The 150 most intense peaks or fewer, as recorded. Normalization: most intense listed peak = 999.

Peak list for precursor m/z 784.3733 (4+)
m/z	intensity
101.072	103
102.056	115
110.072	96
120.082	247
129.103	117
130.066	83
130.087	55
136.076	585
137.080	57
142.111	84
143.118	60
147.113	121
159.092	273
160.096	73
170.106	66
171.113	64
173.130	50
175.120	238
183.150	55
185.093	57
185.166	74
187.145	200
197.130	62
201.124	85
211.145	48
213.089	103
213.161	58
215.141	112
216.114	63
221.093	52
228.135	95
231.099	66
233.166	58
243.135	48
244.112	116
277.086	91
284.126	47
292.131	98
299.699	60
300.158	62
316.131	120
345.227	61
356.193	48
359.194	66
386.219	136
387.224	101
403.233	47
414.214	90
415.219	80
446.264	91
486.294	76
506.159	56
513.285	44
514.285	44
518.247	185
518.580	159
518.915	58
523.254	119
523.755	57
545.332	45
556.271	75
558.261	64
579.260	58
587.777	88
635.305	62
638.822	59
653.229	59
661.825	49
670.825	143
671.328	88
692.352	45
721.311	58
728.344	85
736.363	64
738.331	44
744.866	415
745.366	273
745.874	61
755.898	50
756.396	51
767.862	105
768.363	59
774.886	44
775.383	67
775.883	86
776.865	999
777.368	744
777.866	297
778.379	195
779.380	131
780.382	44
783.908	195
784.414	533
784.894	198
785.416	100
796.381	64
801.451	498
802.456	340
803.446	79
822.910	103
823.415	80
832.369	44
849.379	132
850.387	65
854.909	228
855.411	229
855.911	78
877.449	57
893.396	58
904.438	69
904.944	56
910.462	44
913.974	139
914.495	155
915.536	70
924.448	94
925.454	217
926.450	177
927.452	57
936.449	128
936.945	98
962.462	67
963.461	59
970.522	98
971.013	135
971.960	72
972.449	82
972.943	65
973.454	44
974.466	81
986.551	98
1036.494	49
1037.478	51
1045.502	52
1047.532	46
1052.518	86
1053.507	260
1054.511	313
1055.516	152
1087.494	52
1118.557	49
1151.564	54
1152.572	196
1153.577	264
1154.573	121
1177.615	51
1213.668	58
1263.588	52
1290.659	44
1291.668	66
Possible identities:
  WELEYQLTEAYGVPDASAHSM[+15.9949]HTVLDR, 0.99
Chemical formula: C138H204N36O46S
Monoisotopic mass: 3133.4451 Da
Precursor mass error: +6.0 ppm
Share of listed intensity explained: 43%
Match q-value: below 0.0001
Source protein: Acid sphingomyelinase-like phosphodiesterase 3b (SMPDL3B, Q92485)
Residues: 355-381
Taxon: Homo sapiens
Measured neutral mass: 3133.464 Da
Explained peaks: {"101.072": "imm Q", "102.056": "imm E", "110.072": "imm H", "136.076": "imm Y", "137.080": "imm Y iso1", "159.092": "imm W", "160.096": "imm W iso1", "175.120": "y1", "284.126": "internal PDA", "292.131": "internal AYG", "316.131": "b2", "403.233": "y3", "415.219": "internal LTEA", "518.247": "y14^3", "518.580": "y14^3 iso1", "518.915": "y14^3 iso2", "556.271": "y9^2", "558.261": "b4", "635.305": "y11^2", "638.822": "y12-CH4SO^2", "661.825": "y12-H2O^2", "670.825": "y12^2", "671.328": "y12^2 iso1", "728.344": "y13^2", "744.866": "y14-CH4SO^2", "745.366": "y14-CH4SO^2 iso1", "745.874": "y14-CH4SO^2 iso2", "767.862": "y14-H2O^2", "768.363": "y14-H2O^2 iso1", "776.865": "y14^2", "777.368": "y14^2 iso1", "777.866": "y14^2 iso2", "822.910": "y16-CH4SO^2", "823.415": "y16-CH4SO^2 iso1", "849.379": "b6", "850.387": "b6 iso1", "854.909": "y16^2", "855.411": "y16^2 iso1", "855.911": "y16^2 iso2", "904.438": "y17-CH4SO^2", "904.944": "y17-CH4SO^2 iso1", "936.449": "y17^2", "936.945": "y17^2 iso1", "962.462": "b7", "963.461": "b7 iso1", "971.960": "y18^2", "974.466": "y8", "1036.494": "y19^2", "1045.502": "b8-H2O", "1047.532": "y9-CH4SO", "1263.588": "b10"}
Apparently also in the isolation window: GLGWVQFSSEEGLR, charge 2, m/z 782.90; its peaks: b2 171.113, b3 228.135, y3 345.227, b4 414.214, b5 513.285, y8 924.448

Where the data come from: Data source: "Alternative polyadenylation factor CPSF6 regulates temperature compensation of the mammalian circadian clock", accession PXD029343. The sample is from Homo sapiens. Proteins were digested with trypsin. MS/MS on Q Exactive HF, fragmentation by HCD.